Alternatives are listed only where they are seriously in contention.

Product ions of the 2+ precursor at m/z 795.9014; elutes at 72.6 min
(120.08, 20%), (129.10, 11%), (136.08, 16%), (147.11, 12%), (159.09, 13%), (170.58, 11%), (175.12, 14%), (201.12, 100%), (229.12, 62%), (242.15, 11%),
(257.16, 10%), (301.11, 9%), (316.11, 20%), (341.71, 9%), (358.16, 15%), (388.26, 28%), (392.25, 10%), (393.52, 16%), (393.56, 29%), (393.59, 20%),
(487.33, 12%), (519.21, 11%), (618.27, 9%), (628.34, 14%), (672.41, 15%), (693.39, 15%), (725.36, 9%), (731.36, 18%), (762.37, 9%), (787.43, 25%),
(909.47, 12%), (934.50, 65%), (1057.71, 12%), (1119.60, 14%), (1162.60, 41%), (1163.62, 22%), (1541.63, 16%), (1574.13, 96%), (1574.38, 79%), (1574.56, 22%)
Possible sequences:
#1 DLEADLFDGQVLQK	near certain
Mods: none; Calculated monoisotopic mass: 1589.7937 Da; Precursor mass error: -3.4 ppm; Matched intensity: 48%; Protein: Calponin-homology (CH) domain-containing protein (A0A5K4F327); Position in protein: 62-75; Species: Schistosoma mansoni
Matched peaks:
201.12: a2
934.50: y8
229.12: b2
1162.60: y10
388.26: y3
787.43: y7
120.08: imm. F
316.11: int(EAD)
672.41: y6
358.16: b3
147.11: y1
487.33: y4
129.10: y1-18
242.15: int(LQ)
257.16: y2-18
301.11: int(DGQ)

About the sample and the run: Sample origin: Schistosoma mansoni. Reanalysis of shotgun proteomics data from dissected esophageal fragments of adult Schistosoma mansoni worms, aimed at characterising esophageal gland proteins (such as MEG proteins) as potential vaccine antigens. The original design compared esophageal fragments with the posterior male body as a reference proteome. Experimental condition: material: esophageal fragment of adult worm; time: adult, 45 days after mouse infection. Proteolysis was carried out with trypsin. These spectra were measured on Q Exactive HF.